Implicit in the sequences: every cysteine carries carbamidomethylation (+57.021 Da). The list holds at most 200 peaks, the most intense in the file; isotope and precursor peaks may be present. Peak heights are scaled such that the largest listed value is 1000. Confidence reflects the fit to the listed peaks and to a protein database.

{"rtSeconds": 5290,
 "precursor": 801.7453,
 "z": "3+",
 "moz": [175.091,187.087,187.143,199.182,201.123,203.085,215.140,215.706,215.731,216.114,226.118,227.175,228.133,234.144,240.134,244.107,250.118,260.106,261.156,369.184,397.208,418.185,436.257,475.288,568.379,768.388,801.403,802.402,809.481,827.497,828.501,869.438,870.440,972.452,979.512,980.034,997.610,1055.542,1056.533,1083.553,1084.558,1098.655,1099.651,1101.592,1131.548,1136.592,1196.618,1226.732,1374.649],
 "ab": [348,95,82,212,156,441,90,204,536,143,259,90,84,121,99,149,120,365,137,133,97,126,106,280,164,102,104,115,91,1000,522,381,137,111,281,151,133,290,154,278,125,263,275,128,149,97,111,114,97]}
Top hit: MAGWGEDTSEIKTGIPAALTLNK
Est. probability: 0.90
Mods: none
Error: -0.5 ppm
Backbone bonds with an ion: 9 of 22
From protein: RIP metalloprotease (IGS65_009450, A0AAX1K2A9)
Location: 68-90
Protein's organism: Streptococcus mutans
Residues the ladder does not order: W4-I11, G14-I15, P16-L19, T20-L21, N22-K23
What each peak is: a_2 at 175.091; internal-LT-CO at 187.143; b_2 at 203.085; internal-LT at 215.140; internal-GW-CO at 216.114; internal-LN at 228.133; internal-PAA at 240.134; internal-GW at 244.107; b_3 at 260.106; y_2 at 261.156; y_4 at 475.288; y_8-H2O at 809.481; y_8 at 827.497; y_8 isotope at 828.501; y_10 at 997.610; y_11 at 1098.655; y_11 isotope at 1099.651; y_22++ at 1136.592; y_12 at 1226.732

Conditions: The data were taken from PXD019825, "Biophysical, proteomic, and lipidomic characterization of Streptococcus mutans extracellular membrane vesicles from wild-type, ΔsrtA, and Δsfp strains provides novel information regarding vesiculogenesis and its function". Organism: Streptococcus mutans serotype C. Sample details: material: cytoplasmic membrane; medium: Terleckyj defined medium; genotype: srtA deletion. Protease: trypsin. The measurements were made on Q Exactive HF.